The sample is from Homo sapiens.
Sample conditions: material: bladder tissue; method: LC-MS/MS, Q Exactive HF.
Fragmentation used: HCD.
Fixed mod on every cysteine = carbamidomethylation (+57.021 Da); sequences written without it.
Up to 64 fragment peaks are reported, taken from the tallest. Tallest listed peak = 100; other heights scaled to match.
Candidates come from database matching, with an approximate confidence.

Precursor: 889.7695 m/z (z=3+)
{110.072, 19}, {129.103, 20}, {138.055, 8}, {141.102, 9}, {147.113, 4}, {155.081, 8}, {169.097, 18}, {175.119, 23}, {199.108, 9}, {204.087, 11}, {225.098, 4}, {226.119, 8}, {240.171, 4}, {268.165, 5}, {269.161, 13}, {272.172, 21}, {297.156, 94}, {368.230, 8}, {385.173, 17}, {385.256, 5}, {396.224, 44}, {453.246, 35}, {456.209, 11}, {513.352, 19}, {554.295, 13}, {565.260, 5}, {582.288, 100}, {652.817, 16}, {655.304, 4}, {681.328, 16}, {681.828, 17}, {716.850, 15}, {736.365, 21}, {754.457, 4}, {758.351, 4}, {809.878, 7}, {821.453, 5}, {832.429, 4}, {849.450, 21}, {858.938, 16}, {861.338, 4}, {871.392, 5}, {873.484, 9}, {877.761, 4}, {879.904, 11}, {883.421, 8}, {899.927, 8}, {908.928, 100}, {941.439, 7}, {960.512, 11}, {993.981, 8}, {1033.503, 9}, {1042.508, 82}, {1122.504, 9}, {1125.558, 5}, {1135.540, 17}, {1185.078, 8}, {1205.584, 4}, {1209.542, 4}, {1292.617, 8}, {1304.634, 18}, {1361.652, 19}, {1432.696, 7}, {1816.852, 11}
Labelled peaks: 175.12: y1; 272.17: y2; 385.26: y3; 513.35: y4; 873.48: y8; 960.51: y9; 1304.63: y12; 652.82: y12²⁺; 1361.65: y13; 1432.70: y14; 716.85: y14²⁺; 809.88: y16²⁺; 1816.85: y18; 908.93: y18²⁺; 993.98: y20²⁺; 1042.51: y21²⁺; 1135.54: y23²⁺; 1185.08: y24²⁺; 368.23: y3-NH3; 899.93: y18-H2O²⁺; 1033.50: y21-H2O²⁺; 155.08: internal PG; 199.11: internal PT; 226.12: internal AGP; 268.17: internal PGI; 385.17: internal PTGE; 456.21: internal PTGEA
Peptide: [Acetyl]-AGQVGEPGIPTGEAGPSCSSASDKLPR [probable, 90%]
Modifications: acetylation on the N-terminus
Mass error: +9.8 ppm
Share of listed intensity explained: 45%
Protein match: Protein phosphatase 1G (PPM1G, O15355)
Neutral mass: 2666.287 Da